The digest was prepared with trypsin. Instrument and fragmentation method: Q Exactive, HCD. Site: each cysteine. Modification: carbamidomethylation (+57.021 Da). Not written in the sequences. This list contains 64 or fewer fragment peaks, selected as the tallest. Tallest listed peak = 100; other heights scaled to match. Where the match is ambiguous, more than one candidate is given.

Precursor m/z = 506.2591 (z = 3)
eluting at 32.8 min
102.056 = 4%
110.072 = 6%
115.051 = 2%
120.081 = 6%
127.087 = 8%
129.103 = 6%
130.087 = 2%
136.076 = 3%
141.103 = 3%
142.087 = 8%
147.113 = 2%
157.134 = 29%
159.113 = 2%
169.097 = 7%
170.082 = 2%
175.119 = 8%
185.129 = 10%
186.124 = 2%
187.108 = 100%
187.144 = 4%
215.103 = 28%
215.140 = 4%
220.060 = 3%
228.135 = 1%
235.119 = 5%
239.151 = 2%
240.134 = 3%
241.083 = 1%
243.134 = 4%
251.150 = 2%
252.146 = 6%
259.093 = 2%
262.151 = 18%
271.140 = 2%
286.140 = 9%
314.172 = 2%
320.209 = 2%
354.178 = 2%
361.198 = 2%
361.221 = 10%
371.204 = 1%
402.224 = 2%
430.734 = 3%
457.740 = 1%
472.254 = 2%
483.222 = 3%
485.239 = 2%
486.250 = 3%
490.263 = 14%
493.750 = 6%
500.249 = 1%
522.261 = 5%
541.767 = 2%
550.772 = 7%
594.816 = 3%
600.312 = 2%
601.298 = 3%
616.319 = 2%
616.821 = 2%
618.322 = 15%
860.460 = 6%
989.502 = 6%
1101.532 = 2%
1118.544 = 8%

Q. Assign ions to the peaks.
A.
ion	m/z
y1	175.119
y2	262.151
y3	361.221
y4	490.263
y5	618.322
y6	860.460
y6^2+	430.734
y7	989.502
y8	1118.544
y9^2+	616.319
b2	215.103
b3	286.140
y4-H2O	472.254
y5-H2O	600.312
y5-NH3	601.298
y7-H2O^2+	486.250
y8-H2O^2+	550.772
a2	187.108
int AI-CO	157.134
int AI	185.129
int IE-CO	215.140
int EE-H2O	241.083
int IE	243.134
int EE	259.093
int AIE	314.172
int K(gg)Q	371.204
int EK(gg)Q	500.249
imm E	102.056
y9^2+ iso1	616.821

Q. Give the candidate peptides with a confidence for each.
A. DVAIEEK(gg)QEVSR, 99%

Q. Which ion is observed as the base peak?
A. The m/z 187.108 peak is a2, meaning the first 2 residues (DV), charge 1+, minus CO.

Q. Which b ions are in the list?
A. b2 and b3.

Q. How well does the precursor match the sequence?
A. Theory gives m/z 506.2582; the error is then +1.7 ppm.